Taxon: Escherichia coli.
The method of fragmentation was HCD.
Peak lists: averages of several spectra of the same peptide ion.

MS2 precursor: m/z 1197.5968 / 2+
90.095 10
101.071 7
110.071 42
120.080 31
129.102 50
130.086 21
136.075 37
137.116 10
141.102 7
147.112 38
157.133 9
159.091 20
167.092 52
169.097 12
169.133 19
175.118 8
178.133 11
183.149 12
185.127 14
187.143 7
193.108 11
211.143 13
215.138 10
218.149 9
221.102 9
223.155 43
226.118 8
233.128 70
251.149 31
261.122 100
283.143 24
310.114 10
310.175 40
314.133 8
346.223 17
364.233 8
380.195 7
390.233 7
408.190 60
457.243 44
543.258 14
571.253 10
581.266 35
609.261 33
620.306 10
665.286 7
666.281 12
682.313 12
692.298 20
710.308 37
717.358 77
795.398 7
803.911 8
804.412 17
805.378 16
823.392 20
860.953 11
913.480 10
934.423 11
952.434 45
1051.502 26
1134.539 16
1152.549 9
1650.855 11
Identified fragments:
147.112  y1
310.175  y2
457.243  y3
620.306  y4
717.358  y5
913.480  y7
185.127  b2
609.261  b5
710.308  b6
823.392  b7
952.434  b8
1051.502  b9
1152.549  b10
129.102  y1-H2O
130.086  y1-NH3
692.298  b6-H2O
805.378  b7-H2O
934.423  b8-H2O
1134.539  b10-H2O
157.133  a2
581.266  a5
682.313  a6
795.398  a7
187.143  TL-CO internal
215.138  TL internal
233.128  PY-CO internal
261.122  PY internal
310.114  DH[Carbamidomethyl] internal
314.133  SEP internal
408.190  PYF internal
571.253  PYFY internal
110.071  Imm-H
120.080  Imm-F
136.075  Imm-Y
Call: AIDDH[Carbamidomethyl]TLEVTLSEPVPYFYK
Confidence: 0.75
Next best: AIDD[Carbamidomethyl]HTLEVTLSEPVPYFYK (prob. 0.10); AID[Carbamidomethyl]DHTLEVTLSEPVPYFYK (prob. 0.10)
Positional isomers that this scan does not fully resolve.
Protein match: Periplasmic oligopeptide-binding protein OppA (oppA, P23843)
Position in protein: 164-183
Protein's organism: Escherichia coli